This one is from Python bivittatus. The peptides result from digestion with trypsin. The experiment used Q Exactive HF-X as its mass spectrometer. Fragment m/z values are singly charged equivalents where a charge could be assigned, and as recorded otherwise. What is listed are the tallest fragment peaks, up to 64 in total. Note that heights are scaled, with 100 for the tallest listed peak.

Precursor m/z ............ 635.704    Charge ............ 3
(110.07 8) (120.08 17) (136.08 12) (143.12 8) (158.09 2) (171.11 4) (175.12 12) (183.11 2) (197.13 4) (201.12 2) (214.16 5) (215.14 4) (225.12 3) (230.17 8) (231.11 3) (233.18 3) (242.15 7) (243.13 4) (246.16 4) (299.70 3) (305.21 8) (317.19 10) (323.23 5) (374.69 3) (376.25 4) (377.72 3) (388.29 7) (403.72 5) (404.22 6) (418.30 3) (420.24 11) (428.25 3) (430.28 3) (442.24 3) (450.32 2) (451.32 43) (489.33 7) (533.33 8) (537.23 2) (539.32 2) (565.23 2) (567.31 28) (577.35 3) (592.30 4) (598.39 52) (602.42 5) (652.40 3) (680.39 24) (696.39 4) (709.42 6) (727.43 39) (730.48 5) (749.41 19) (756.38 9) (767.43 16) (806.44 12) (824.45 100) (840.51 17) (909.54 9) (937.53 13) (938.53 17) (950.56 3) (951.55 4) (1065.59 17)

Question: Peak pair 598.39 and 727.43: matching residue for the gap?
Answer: Subtraction gives 129.04, which matches the residue mass of glutamate (E) (129.04).

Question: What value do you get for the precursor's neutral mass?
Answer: In daltons, 1904.090, from (m/z − 1.00728) × 3.

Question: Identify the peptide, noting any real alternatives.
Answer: (+304.21)-DFLSGIQIEFK(+304.21) (confidence 0.99)

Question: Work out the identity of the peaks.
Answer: 451.32 y1, 598.39 y2, 299.70 y2 2+, 727.43 y3, 840.51 y4, 420.24 b1, 567.31 b2, 680.39 b3, 767.43 b4, 824.45 b5, 937.53 b6, 1065.59 b7, 709.42 y3-H2O, 950.56 y5-H2O, 951.55 y5-NH3, 749.41 b4-H2O, 806.44 b5-H2O, 539.32 a2, 652.40 a3, 909.54 a6, 143.12 internal GI-CO, 171.11 internal GI, 183.11 internal LS-H2O, 201.12 internal LS, 214.16 internal IQ-CO, 215.14 internal IE-CO, 225.12 internal IE-H2O, 242.15 internal IQ, 243.13 internal IE, 120.08 F immonium, 305.21 intact tag

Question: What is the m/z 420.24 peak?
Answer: You are looking at b1 at m/z 420.24, which corresponds to the first residue (D), charge 1+.

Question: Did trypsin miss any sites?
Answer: Missed sites: 0.

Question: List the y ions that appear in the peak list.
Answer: y1, y2, y3 and y4.

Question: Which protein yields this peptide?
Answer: Vacuolar protein sorting-associated protein 13C (VPS13C, A0A9F5N3C1), residues 2680 to 2690.